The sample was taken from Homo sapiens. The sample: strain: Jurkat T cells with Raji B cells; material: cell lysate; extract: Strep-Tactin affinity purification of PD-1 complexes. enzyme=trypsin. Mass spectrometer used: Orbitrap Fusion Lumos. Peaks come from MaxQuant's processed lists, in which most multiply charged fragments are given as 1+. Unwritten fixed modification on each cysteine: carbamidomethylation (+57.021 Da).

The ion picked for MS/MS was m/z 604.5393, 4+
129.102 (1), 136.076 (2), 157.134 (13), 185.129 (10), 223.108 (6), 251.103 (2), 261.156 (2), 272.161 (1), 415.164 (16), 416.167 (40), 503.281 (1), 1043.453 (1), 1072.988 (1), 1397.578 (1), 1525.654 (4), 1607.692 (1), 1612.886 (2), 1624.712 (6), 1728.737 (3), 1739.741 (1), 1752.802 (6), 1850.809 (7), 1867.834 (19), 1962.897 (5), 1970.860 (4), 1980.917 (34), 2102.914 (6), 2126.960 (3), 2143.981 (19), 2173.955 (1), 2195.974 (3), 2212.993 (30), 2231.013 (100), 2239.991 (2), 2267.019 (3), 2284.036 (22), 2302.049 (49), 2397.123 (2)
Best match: LASYLDKVQALEEANNDLENK + a calcium ion in place of two protons (+37.947 Da) (site open)
Confidence: strong
Protein match: Keratin, type I cytoskeletal 9 (KRT9, P35527)
Protein's organism: Homo sapiens
Measured neutral mass: 2414.128 Da
Ions assigned: y2 261.156, y4 503.281, y12 1397.578, y13 1525.654, y14 1624.712, y15 1752.802, y16 1867.834, y17 1980.917, y18 2143.981, y19 2231.013, y20 2302.049, b2 185.129, b3 272.161, y1-H2O 129.102, y14-NH3 1607.692, y16-NH3 1850.809, y17-H2O 1962.897, y18-NH3 2126.960, y19-H2O 2212.993, y20-H2O 2284.036, a2 157.134, int. SY-CO 223.108, int. SY 251.103, imm. Y 136.076